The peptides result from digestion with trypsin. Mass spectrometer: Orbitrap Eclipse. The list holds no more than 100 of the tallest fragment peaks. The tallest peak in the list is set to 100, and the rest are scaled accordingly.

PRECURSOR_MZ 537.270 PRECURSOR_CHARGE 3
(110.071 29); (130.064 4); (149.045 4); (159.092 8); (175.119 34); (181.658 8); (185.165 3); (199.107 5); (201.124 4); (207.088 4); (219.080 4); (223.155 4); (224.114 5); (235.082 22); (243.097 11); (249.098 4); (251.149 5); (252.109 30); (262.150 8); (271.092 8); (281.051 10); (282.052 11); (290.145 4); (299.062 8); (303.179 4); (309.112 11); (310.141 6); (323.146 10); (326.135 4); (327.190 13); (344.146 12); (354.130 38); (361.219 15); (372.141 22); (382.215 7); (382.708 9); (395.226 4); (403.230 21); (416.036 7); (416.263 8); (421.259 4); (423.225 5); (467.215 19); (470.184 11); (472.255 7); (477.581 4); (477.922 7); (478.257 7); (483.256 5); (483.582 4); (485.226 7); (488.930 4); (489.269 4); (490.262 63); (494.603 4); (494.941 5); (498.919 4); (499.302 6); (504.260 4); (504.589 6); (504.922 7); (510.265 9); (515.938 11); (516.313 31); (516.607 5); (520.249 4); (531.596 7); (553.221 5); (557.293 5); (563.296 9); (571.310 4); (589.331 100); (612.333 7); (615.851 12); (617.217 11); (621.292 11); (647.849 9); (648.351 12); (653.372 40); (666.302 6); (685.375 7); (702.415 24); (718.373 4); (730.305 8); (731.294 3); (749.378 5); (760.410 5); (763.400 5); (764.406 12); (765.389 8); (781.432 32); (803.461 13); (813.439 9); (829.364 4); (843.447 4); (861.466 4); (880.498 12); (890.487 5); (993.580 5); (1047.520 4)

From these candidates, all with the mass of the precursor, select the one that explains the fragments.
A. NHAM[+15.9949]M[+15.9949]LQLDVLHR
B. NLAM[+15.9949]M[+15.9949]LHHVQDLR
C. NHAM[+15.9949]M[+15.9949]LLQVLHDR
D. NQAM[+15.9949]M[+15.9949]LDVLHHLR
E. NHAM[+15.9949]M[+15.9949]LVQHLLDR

Answer: E
Matches among the b and y ions: 9 for A, 2 for B, 10 for C, 1 for D and 16 for E.

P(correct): 0.99
Fragment assignments:
  110.071 immonium H
  175.119 y1
  224.114 a2
  235.082 b2-NH3
  252.109 b2
  290.145 y2
  309.112 b5++
  323.146 b3
  327.190 y5++
  382.215 y6-H2O++
  382.708 y6-NH3++
  403.230 y3
  470.184 b4
  515.938 p-CH4SO+++
  516.313 y4
  531.596 p-NH3+++
  553.221 b5-CH4SO
  617.217 b5
  653.372 y5
  666.302 b6-CH4SO
  730.305 b6
  764.406 y6-NH3
  781.432 y6
  829.364 b7
  880.498 y7
  993.580 y8